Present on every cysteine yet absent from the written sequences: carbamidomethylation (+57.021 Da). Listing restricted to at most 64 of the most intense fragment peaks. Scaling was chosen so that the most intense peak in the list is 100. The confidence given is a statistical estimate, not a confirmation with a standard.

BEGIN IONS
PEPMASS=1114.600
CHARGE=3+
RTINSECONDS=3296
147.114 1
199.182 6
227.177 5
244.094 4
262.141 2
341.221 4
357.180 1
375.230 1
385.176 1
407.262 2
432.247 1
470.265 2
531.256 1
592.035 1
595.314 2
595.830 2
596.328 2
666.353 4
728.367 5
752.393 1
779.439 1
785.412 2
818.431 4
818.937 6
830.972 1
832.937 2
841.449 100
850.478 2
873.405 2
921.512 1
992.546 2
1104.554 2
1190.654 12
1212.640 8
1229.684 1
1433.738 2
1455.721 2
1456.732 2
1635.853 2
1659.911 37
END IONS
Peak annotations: 147.114 [y1+]; 262.141 [y2+]; 375.230 [y3+]; 432.247 [y4+]; 595.314 [y5+]; 666.353 [y6+]; 779.439 [y7+]; 850.478 [y8+]; 921.512 [y9+]; 992.546 [y10+]; 1190.654 [y12+]; 595.830 [y12++]; 1433.738 [y14+]; 1659.911 [y16+]; 244.094 [int DAG]; 341.221 [int IIN]; 357.180 [int INE]; 470.265 [int IINE]; 596.328 [y12++ M+1]
Shortlist:
* [+43.0058]-QATKDAGTITGLNVLRIINEPTAAAIAYGLDK | 0.90
Mods: carbamylation on the N-terminus; Monoisotopic mass: 3340.7991 Da; Explained intensity: 35%; Bond coverage: 13 of 31; Species: Homo sapiens

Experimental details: In terms of species, the sample is from Homo sapiens. Proteolytic enzyme: trypsin. Fragmentation | HCD.